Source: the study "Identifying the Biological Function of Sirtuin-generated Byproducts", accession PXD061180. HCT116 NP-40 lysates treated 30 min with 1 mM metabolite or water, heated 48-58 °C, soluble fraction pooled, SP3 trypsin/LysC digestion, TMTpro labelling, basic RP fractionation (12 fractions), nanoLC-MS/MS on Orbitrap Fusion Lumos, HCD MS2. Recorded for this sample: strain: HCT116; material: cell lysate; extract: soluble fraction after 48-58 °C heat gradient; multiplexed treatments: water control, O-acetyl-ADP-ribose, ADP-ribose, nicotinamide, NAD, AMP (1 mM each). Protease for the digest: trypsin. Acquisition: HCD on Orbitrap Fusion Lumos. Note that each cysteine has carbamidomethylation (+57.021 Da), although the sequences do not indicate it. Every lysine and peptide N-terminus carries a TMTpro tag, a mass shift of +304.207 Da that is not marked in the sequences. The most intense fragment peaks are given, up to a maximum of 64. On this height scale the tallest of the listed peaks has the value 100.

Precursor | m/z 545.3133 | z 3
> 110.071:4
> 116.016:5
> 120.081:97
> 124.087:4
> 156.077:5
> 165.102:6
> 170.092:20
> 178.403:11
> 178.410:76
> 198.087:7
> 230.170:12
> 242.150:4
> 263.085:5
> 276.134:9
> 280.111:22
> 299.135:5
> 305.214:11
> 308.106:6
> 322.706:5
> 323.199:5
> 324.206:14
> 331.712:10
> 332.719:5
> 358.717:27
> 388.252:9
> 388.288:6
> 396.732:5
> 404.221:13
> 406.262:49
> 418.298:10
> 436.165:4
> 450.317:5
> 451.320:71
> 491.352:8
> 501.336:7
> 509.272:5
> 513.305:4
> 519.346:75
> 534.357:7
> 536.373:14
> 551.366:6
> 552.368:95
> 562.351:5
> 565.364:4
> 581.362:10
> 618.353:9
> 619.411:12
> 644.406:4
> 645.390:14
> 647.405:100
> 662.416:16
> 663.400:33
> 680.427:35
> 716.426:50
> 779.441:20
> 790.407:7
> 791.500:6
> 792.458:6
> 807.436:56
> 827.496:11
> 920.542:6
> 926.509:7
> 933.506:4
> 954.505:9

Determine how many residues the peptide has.
8 residues long.

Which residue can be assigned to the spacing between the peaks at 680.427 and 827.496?
The difference is 147.069, which corresponds to phenylalanine (F), residue mass 147.068.

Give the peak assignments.
  647.405 b3
  120.081 imm F
  552.368 y2
  519.346 b2
  451.320 y1
  807.436 b4
  406.262 b1
  680.427 y3
  663.400 y3-NH3
  280.111 int CF-CO
  779.441 a4
  662.416 y3-H2O
  619.411 a3
  305.214 tag ion
  827.496 y4
  331.712 y3-H2O²⁺
  276.134 int FQ
  954.505 b5
  491.352 a2
  926.509 a5
  790.407 b4-NH3
  534.357 y2-H2O
  501.336 b2-H2O
  308.106 int CF
  242.150 int LQ
  436.165 int QCF

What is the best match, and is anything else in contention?
TLQCFQTK
Reliability: almost certain
Other candidates: nothing close